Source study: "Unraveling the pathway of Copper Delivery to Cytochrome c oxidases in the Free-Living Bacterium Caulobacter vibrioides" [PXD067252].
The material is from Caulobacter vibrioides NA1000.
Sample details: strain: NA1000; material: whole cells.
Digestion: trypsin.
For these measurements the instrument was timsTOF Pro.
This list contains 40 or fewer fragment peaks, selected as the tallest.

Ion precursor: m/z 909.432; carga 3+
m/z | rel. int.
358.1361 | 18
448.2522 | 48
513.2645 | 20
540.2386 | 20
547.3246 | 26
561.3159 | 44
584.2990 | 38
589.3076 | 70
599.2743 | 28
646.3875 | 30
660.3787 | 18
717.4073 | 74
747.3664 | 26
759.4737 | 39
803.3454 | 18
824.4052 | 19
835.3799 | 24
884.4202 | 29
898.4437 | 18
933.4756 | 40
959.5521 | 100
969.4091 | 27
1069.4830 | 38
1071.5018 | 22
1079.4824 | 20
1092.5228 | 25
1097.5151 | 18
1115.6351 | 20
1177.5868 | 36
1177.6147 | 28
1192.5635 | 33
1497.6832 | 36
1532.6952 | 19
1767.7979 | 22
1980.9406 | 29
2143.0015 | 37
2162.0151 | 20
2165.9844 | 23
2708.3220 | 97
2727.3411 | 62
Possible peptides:
- LGDQVAYC(cam)TALGQGDPFSEGVLAAMR (prob. 0.90)
Elemental formula: C117H184N32O39S2
Explained intensity: 39%
Bond coverage: 10 of 25
From protein: 2-dehydro-3-deoxygluconokinase (CCNA_01110, A0A0H3C5K3)
Protein positions: 44-69
Organism: Caulobacter vibrioides
Neutral mass: 2725.274 Da
Peak annotations:
717.4073: y7
589.3076: y11++
561.3159: y5
933.4756: y9
584.2990: b6
2143.0015: y20
1192.5635: b11
1177.6147: y11
747.3664: b7
2165.9844: b21
513.2645: b5
1079.4824: b10
824.4052: y16++
1532.6952: b15-NH3
358.1361: int. GQGD
660.3787: y6